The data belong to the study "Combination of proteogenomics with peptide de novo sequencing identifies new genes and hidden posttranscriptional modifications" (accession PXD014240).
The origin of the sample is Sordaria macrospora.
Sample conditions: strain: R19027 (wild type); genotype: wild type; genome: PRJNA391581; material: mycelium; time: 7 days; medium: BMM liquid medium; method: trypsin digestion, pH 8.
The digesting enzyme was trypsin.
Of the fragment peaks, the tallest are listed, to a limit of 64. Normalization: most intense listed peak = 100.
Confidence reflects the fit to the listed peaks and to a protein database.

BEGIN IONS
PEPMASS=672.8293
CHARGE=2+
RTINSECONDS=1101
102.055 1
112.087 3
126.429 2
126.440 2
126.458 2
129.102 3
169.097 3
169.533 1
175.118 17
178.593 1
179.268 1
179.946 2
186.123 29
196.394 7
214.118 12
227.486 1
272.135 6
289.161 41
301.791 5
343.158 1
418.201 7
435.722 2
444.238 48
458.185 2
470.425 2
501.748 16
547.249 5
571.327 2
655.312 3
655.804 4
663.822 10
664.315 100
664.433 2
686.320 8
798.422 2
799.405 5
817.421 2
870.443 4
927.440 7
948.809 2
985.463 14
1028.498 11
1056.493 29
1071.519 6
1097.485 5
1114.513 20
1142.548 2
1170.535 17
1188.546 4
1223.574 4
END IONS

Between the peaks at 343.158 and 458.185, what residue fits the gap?
Gap 115.027: aspartate (D), residue mass 115.027.

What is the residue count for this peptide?
Residues: 11.

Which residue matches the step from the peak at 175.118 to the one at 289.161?
The peaks are 114.043 apart, matching asparagine (N) with residue mass 114.043.

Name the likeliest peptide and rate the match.
NVEDALREENR
Match confidence: very high
Other candidates: -

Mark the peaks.
664.315 parent-NH3^2+; 444.238 y7^2+; 289.161 y2; 186.123 a2; 1056.493 b9; 1114.513 y9-NH3; 1170.535 b10; 175.118 y1; 501.748 y8^2+; 985.463 y8-NH3; 214.118 b2; 1028.498 a9; 663.822 parent-H2O^2+; 686.320 y5-NH3; 418.201 y3; 927.440 b8; 272.135 y2-NH3; 799.405 y6-NH3; 547.249 y4; 870.443 y7-NH3; 112.087 Imm-R-NH3; 798.422 b7; 435.722 y7-NH3^2+; 458.185 b4; 343.158 b3; 102.055 Imm-E